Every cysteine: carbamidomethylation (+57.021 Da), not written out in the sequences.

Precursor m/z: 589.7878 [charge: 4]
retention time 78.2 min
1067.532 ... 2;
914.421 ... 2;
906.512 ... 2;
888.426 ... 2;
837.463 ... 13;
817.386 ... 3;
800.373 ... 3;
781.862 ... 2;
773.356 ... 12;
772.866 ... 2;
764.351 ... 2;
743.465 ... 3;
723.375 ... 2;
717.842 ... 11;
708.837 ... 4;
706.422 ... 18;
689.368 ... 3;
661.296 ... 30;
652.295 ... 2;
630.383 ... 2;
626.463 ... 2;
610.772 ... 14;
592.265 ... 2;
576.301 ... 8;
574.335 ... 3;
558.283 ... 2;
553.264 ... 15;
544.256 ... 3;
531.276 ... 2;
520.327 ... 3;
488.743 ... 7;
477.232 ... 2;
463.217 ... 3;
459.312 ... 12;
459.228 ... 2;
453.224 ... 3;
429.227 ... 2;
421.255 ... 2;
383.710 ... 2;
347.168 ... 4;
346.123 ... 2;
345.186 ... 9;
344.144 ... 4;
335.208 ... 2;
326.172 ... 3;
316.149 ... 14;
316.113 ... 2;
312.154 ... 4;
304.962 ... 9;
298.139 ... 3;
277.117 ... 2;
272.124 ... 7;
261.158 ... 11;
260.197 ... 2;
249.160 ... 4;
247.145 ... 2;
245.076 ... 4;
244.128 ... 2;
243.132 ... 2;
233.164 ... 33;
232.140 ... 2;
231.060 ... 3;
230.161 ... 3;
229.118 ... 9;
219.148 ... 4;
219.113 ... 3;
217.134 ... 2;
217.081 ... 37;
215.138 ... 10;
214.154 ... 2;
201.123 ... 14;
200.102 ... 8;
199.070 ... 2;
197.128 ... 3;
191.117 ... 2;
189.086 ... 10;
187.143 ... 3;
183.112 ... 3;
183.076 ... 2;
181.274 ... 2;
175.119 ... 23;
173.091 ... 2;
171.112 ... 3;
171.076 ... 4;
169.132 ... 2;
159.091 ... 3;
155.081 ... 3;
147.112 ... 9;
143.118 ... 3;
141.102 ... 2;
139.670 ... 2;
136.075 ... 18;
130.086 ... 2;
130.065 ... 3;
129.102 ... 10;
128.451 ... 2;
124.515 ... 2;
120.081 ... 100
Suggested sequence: FLSEVFAQLTDEATDDDKRR, probability 0.99
PTMs: none
Formula: C101H158N28O37
Precursor mass error: -5.2 ppm
Explained intensity: 73%
Cleavages seen: 15 of 19
Source protein: Serine/threonine-protein phosphatase 4 regulatory subunit 3B (Ppp4r3b, Q922R5)
Species: Mus musculus
Residues whose order the peaks leave open: F1-L2, S3-E4, T14-D15, K18-R19
Ion assignments: y1 at 175.119 | y3 at 459.312 | y3++ at 230.161 | y4 at 574.335 | y5 at 689.368 | y5++ at 345.186 | y7++ at 453.224 | y8++ at 488.743 | y9++ at 553.264 | y10++ at 610.772 | y11++ at 661.296 | y12++ at 717.842 | y13++ at 781.862 | y14++ at 817.386 | b2 at 261.158 | b4 at 477.232 | b5 at 576.301 | b6 at 723.375 | y7-NH3 at 888.426 | y9-H2O++ at 544.256 | y11-H2O++ at 652.295 | y12-H2O++ at 708.837 | y13-H2O++ at 772.866 | y13-NH3++ at 773.356 | b4-H2O at 459.228 | b5-H2O at 558.283 | a2 at 233.164 | internal AT-H2O at 155.081 | internal AT at 173.091 | internal LS-H2O at 183.112 | internal LT-CO at 187.143 | internal SE-CO at 189.086 | internal FA-CO at 191.117 | internal LT-H2O at 197.128 | internal SE-H2O at 199.070 | internal AQ at 200.102 | internal LS at 201.123 | internal LT at 215.138 | internal SE at 217.081 | internal FA at 219.113 | internal VF-CO at 219.148 | internal EV at 229.118 | internal DD at 231.060 | internal DK at 244.128 | internal DE at 245.076 | internal VF at 247.145 | internal SEV-H2O at 298.139 | internal DEA at 316.113 | internal SEV at 316.149 | internal TDE at 346.123 | internal FAQ at 347.168 | internal SEVF at 463.217 | imm. F at 120.081

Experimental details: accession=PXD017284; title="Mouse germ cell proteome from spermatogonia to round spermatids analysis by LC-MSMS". Source species: Mus musculus. Sample conditions: material: male germ cells; fraction: fraction 2. Proteins were digested with trypsin. Spectra were acquired by HCD fragmentation; the instrument was Q Exactive HF.